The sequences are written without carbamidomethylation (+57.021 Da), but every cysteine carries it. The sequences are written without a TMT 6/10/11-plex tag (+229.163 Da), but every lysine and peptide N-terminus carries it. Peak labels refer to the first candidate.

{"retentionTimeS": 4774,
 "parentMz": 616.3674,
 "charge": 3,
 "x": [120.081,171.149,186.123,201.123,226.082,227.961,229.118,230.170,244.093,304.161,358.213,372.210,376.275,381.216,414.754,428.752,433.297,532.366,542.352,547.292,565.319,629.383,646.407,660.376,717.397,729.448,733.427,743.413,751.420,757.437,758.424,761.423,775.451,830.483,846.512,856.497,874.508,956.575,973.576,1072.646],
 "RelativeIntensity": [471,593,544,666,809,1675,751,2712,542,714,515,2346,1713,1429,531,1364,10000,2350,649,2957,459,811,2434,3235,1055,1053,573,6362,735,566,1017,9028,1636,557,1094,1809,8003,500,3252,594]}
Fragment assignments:
376.28 y1 +K
433.30 y2 +G
532.37 y3 +V
646.41 y4 +N
775.45 y5 +E
547.29 b3 +TSE
660.38 b4 +L
761.42 b5 +T
874.51 b6 +L
973.58 b7 +V
1072.65 b8 +V
629.38 y4-NH3
757.44 y5-H2O
758.42 y5-NH3
743.41 b5-H2O
856.50 b6-H2O
733.43 a5
846.51 a6
201.12 internal VE-CO
226.08 internal EN-H2O
229.12 internal VE
244.09 internal EN
230.17 intact tag
Peptide call: TSELTLVVENVGK
Probability correct: 0.99
Theoretical neutral mass: 1846.0817 Da
Protein: DNA-binding protein modulo (mod, P13469)
Residues: 337-349
Species: Drosophila melanogaster
Residues whose order the peaks leave open: T1-E3

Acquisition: This sample is of Drosophila melanogaster origin. Experimental condition: material: embryos; time: 18-24 h after egg laying; extract: anti-HA immunoprecipitation; mixed conditions: BRWD3-HA IP and Oregon-R control IP, 3 replicates each. Digestion enzyme: trypsin. Acquired on Orbitrap Fusion with HCD.